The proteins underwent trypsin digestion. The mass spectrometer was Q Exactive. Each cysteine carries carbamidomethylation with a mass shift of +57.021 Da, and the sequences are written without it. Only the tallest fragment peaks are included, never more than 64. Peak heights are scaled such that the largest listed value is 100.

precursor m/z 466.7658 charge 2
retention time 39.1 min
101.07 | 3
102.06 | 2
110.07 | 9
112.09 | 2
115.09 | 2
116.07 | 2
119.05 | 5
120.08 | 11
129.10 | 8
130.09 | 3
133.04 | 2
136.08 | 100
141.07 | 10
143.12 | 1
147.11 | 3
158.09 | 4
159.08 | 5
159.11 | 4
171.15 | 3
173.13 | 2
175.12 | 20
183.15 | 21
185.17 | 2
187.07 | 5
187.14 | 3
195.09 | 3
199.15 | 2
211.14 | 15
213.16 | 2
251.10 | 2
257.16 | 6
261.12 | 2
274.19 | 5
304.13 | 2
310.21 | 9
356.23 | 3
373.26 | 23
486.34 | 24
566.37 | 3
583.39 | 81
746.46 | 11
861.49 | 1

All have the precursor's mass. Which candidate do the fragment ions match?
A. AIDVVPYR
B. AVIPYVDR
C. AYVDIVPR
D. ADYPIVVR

ADYPIVVR (D). Ion matches (b and y): 2 for A, 2 for B, 2 for C and 8 for D.

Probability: 99%
Peaks accounted for: 175.12 y1 | 274.19 y2 | 373.26 y3 | 486.34 y4 | 583.39 y5 | 746.46 y6 | 861.49 y7 | 187.07 b2 | 158.09 y1-NH3 | 257.16 y2-NH3 | 356.23 y3-NH3 | 566.37 y5-NH3 | 159.08 a2 | 171.15 internal VV-CO | 183.15 internal PI-CO | 185.17 internal IV-CO | 199.15 internal VV | 211.14 internal PI | 213.16 internal IV | 261.12 internal YP | 310.21 internal PIV | 112.09 Imm-R-NH3 | 136.08 Imm-Y